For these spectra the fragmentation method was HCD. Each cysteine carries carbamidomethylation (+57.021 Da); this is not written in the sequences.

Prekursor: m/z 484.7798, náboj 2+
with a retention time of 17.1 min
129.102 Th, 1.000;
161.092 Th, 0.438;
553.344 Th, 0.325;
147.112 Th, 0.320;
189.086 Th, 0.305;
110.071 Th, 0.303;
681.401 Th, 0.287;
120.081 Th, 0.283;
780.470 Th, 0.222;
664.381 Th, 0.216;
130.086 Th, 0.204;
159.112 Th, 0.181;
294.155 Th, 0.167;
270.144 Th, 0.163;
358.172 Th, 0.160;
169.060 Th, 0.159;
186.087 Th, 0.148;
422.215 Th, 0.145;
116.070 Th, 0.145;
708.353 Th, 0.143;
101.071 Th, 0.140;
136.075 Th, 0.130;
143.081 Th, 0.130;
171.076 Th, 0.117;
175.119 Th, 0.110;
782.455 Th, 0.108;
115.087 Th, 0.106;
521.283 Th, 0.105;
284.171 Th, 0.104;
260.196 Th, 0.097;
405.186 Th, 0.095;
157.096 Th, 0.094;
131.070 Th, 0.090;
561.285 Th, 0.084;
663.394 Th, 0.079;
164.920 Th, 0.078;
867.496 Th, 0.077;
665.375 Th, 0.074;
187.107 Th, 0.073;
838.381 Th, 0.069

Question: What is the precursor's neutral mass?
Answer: The m/z less the proton mass (1.00728), all multiplied by 2, is 967.545 Da.

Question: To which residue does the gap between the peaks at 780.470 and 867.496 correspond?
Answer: The peaks are 87.026 apart, matching serine (S) with residue mass 87.032.

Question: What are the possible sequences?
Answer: TSVQGHVLK
Conf.: very strong, 99%
Competing matches: none close

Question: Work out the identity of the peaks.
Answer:
  101.071 imm(Q)
  110.071 imm(H)
  129.102 y1-H2O
  130.086 y1-NH3
  147.112 y1
  159.112 SV-CO internal
  161.092 a2
  171.076 b2-H2O
  186.087 QG internal
  187.107 SV internal
  189.086 b2
  260.196 y2
  270.144 b3-H2O
  294.155 GHV internal
  422.215 VQGH internal
  553.344 y5
  664.381 y6-NH3
  681.401 y6
  780.470 y7
  867.496 y8

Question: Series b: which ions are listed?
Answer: b2.

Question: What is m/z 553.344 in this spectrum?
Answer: m/z 553.344, ion y5, the last 5 residues (GHVLK), charge 1+.

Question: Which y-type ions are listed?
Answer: y1, y2, y5, y6, y7 and y8.

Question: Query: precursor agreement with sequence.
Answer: Compared with the calculated m/z (484.7798), the error amounts to 0.0 ppm.